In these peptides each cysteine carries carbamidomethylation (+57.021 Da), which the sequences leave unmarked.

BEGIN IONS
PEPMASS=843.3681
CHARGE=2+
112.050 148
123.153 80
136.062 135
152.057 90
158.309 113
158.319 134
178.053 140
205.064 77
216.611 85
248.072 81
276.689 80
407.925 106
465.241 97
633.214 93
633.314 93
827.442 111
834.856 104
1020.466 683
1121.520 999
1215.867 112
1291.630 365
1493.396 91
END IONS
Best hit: SCM(ox)GLTGCGTIDELR (prob. 0.90)
Calculated monoisotopic mass: 1684.7219 Da; Mass error: -0.1 ppm; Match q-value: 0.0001; Protein match: Inosine-5'-monophosphate dehydrogenase (guaB, P0ADG8); Position in protein: 440-454; Protein's organism: Escherichia coli
Fragment matches:
| m/z | ion |
|---|---|
| 205.06 | M(ox)G internal |
| 248.07 | b2 |
| 834.86 | prec-17^2+ |
| 1020.47 | y9 |
| 1121.52 | y10 |
| 1291.63 | y12 |

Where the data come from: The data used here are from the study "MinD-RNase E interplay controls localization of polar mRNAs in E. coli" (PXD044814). Source organism: Escherichia coli. The study asks which proteins localize E. coli mRNAs to the cell poles. Polar transcripts tagged with MS2 binding sites, or an untagged binding-site control, were expressed in a minicell-producing strain. Proteins bound to MS2-GFP were pulled down from purified minicells with anti-GFP and identified by LC-MS/MS. The sample: strain: chi1488 (minicell-producing); material: minicells (cell poles); extract: anti-GFP pull-down of MS2-GFP-bound RNA, on-bead tryptic digest. Enzymatic digestion was performed using trypsin. The mass spectrometer was Q Exactive Plus. Where isotope peaks gave a fragment's charge, it was converted to its singly charged m/z.